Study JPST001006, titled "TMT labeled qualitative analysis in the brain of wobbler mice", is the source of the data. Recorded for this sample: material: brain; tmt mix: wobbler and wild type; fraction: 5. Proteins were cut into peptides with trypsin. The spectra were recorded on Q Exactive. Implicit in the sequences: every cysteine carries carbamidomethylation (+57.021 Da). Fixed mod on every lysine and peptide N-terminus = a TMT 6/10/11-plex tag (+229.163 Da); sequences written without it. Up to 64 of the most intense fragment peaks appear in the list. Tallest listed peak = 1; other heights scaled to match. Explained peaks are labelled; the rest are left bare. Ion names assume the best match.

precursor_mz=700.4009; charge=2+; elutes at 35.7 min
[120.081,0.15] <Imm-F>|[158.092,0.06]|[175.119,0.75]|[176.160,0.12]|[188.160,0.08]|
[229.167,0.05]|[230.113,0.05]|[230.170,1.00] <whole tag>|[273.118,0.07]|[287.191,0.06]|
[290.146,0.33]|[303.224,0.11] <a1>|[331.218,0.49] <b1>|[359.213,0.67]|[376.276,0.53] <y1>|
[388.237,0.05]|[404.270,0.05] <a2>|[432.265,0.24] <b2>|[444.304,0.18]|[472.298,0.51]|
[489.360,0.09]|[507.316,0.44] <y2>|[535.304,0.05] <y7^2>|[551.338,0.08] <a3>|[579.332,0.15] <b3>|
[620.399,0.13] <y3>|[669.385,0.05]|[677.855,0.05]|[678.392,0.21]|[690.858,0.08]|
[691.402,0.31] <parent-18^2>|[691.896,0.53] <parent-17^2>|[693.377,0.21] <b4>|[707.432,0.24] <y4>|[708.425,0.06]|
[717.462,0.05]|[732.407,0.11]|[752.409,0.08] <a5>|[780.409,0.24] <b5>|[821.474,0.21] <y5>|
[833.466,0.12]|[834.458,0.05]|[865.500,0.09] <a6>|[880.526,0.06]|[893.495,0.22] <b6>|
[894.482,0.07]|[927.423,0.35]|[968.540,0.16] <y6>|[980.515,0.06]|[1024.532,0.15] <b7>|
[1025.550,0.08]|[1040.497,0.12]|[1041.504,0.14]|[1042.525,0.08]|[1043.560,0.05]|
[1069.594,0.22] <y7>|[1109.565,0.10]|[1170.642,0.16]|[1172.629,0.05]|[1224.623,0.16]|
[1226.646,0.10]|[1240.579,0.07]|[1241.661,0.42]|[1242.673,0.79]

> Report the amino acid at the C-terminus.
That is lysine (K).

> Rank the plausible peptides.
- TTFNSIMK: 0.99